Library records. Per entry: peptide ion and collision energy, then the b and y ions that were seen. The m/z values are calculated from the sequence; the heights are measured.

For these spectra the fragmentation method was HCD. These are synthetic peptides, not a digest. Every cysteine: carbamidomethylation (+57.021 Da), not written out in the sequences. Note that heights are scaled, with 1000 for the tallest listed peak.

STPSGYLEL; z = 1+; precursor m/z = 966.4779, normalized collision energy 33
778.398   1000 y7 / 593.257   160 b6 / 261.145   130 y2 / 374.229   120 y3 / 430.193   80 b5
706.341   80 b7 / 835.383   50 b8 / 286.140   40 b3 / 189.087   30 b2

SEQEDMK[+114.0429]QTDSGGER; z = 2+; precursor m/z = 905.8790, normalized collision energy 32
849.370   1000 y8 / 721.311   780 y7 / 1091.508   680 y9 / 505.237   670 y5 / 1337.575   470 y11
1222.548   400 y10 / 620.263   310 y6 / 1466.618   310 y12 / 345.140   250 b3 / 175.119   190 y1
217.082   190 b2 / 589.210   190 b5 / 418.204   180 y4 / 962.388   120 b7 / 720.250   110 b6
361.183   100 y3 / 611.778   100 y10++

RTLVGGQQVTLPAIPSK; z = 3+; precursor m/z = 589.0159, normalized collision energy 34
331.198   1000 y3 / 612.372   540 y6 / 470.309   410 b4 / 840.469   410 b8 / 712.410   330 b7
826.503   230 y8 / 584.352   210 b6 / 527.330   180 b5 / 306.689   140 y6++ / 371.240   140 b3
147.113   130 y1 / 420.738   110 b8++ / 234.145   100 y2 / 356.709   90 b7++ / 725.456   90 y7
444.282   80 y4 / 520.796   80 b10++ / 925.572   70 y9 / 292.679   60 b6++ / 939.537   50 b9
1040.585   50 b10 / 1153.669   50 b11 / 264.169   30 b5++ / 258.156   20 b2 / 515.319   20 y5

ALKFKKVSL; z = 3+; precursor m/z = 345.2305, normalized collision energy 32
721.461   1000 y6 / 425.281   910 y7++ / 219.134   900 y2 / 132.102   860 y1 / 446.297   760 y4
574.392   690 y5 / 481.823   300 y8++ / 849.556   230 y7 / 185.128   170 b2 / 460.292   130 b4
361.234   90 y6++ / 313.223   50 b3 / 318.202   50 y3

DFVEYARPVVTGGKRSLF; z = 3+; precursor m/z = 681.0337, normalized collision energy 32
840.465   1000 y15++ / 889.999   580 y16++ / 263.103   570 b2 / 775.944   510 y14++ / 694.412   190 y13++
166.086   140 y1 / 865.489   140 y8 / 362.171   100 b3 / 764.441   90 y7 / 433.248   80 y8++
658.893   60 y12++ / 1160.679   60 y11 / 491.214   40 b4 / 964.557   40 y9 / 279.170   30 y2
382.724   30 y7++ / 707.420   30 y6 / 1077.536   30 b9 / 441.211   20 b7++ / 580.843   20 y11++
650.398   20 y5 / 354.214   10 y6++ / 938.507   10 b17++

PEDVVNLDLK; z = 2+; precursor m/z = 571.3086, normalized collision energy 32
915.515   1000 y8 / 342.130   790 b3 / 260.197   750 y2 / 1044.557   730 y9 / 227.103   650 b2
147.113   440 y1 / 441.198   440 b4 / 701.419   440 y6 / 602.351   370 y5 / 800.488   250 y7
375.224   220 y3 / 882.420   190 b8 / 488.308   170 y4 / 540.266   160 b5 / 654.309   110 b6
767.393   50 b7 / 995.504   20 b9

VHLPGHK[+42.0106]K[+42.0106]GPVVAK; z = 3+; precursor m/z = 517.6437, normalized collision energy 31
601.356   1000 y11++ / 237.135   650 b2 / 657.898   610 y12++ / 350.219   320 b3 / 218.150   190 y2
617.856   190 b11++ / 147.113   130 y1 / 524.319   130 y9++ / 570.361   110 y6 / 519.796   100 b9++
317.218   90 y3 / 552.830   80 y10++ / 568.322   80 b10++ / 740.466   80 y7 / 455.790   60 y8++
910.572   60 y8 / 667.391   50 b12++ / 491.285   30 b8++ / 513.340   30 y5 / 726.428   30 y13++
321.180   20 b6++ / 406.232   20 b7++ / 641.352   20 b6 / 1104.652   20 y10 / 504.293   10 b5
702.909   10 b13++ / 1038.584   10 b9 / 1201.705   10 y11

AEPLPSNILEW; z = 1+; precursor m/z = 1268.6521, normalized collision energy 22
858.436   1000 y7 / 1068.572   990 y9 / 1064.562   850 b10 / 822.436   500 b8 / 935.520   390 b9
709.352   70 b7 / 508.277   30 b5 / 674.351   30 y5 / 411.224   20 b4 / 595.309   20 b6
971.520   10 y8 / 1197.615   10 y10